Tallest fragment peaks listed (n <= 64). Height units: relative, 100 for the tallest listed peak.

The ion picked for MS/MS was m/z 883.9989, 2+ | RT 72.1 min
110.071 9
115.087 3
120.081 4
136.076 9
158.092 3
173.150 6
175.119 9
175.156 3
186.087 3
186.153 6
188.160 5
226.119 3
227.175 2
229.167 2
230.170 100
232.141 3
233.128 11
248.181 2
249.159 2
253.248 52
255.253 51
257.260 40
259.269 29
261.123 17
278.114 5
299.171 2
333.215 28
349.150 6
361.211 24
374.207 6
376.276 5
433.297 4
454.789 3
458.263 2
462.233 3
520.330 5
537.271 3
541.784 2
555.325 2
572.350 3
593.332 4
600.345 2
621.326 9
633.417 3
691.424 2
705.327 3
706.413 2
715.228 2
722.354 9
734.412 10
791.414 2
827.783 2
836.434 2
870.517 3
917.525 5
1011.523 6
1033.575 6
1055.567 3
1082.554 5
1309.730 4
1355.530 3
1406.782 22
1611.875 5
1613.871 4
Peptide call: (tmt)-MPYIYNALIVQGR
Estimated probability: 0.99
Mods: a TMT 6/10/11-plex tag on the N-terminus; Molecular formula: C79[13C]4H132N19[15N]O20S; Monoisotopic mass: 1765.9752 Da; Share of listed intensity explained: 47%; Precursor neutral mass: 1765.983 Da; Order taken from the database: I9-Q11
Peak identities: imm Y at 136.076; y1-NH3 at 158.092; y1 at 175.119; intact tag at 230.170; y2 at 232.141; internal-NAL at 299.171; a1 at 333.215; internal-YNA at 349.150; b1 at 361.211; internal-PYI at 374.207; b2 at 458.263; internal-IYNA at 462.233; internal-PYIY at 537.271; y5-NH3 at 555.325; y5 at 572.350; a3 at 593.332; b3 at 621.326; a4 at 706.413; internal-PYIYNA at 722.354; b4 at 734.412; y8 at 870.517; b6 at 1011.523; y9 at 1033.575; b7 at 1082.554; y11 at 1309.730; y12 at 1406.782

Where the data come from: The specimen is from Lathyrus oleraceus subsp. oleraceus. Protease used: trypsin. Instrument used: Q Exactive.